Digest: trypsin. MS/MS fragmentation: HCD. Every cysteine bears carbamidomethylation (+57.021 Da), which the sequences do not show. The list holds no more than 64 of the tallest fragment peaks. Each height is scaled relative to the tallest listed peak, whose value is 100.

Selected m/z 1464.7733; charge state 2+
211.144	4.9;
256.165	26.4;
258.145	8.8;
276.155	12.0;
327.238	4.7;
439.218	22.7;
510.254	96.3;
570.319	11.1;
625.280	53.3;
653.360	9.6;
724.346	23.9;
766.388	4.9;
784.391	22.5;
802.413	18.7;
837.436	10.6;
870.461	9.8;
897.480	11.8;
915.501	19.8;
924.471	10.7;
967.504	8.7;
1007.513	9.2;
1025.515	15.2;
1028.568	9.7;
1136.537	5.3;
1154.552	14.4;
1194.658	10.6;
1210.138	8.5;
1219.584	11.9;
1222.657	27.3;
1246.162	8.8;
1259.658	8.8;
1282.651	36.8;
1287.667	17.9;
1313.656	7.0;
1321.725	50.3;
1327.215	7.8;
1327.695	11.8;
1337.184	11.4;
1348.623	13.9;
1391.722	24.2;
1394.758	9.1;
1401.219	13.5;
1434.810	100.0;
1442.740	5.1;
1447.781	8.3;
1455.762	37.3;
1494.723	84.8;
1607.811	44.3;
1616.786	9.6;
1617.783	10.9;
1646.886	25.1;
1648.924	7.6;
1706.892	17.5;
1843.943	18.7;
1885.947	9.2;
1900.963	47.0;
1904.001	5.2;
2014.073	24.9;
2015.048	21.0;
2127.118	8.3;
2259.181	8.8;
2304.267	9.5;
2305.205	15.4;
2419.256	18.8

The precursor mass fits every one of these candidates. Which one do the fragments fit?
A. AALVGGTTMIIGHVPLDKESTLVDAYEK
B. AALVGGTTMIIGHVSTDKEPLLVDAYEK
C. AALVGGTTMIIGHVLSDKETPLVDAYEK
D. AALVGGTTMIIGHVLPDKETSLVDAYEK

D.

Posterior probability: 0.99
Matched peaks: int LP (211.144), b3 (256.165), y2-H2O (258.145), y2 (276.155), y3 (439.218), y4 (510.254), b7 (570.319), y5 (625.280), b8-H2O (653.360), y6 (724.346), b9-H2O (784.391), b9 (802.413), y7 (837.436), b10-H2O (897.480), b10 (915.501), y8 (924.471), y18 2+ (1007.513), y9 (1025.515), b11 (1028.568), y10-H2O (1136.537), y10 (1154.552), a13 (1194.658), b24 2+ (1210.138), b13 (1222.657), y11 (1282.651), y24 2+ (1287.667), b14 (1321.725), b26 2+ (1327.215), y25 2+ (1337.184), b27 2+ (1391.722), b15 (1434.810), prec-H2O 2+ (1455.762), y13 (1494.723), y14 (1607.811), b17 (1646.886), y15 (1706.892), y16 (1843.943), y17 (1900.963), b19 (1904.001), y18 (2014.073), y19 (2127.118), b23 (2304.267), b24 (2419.256)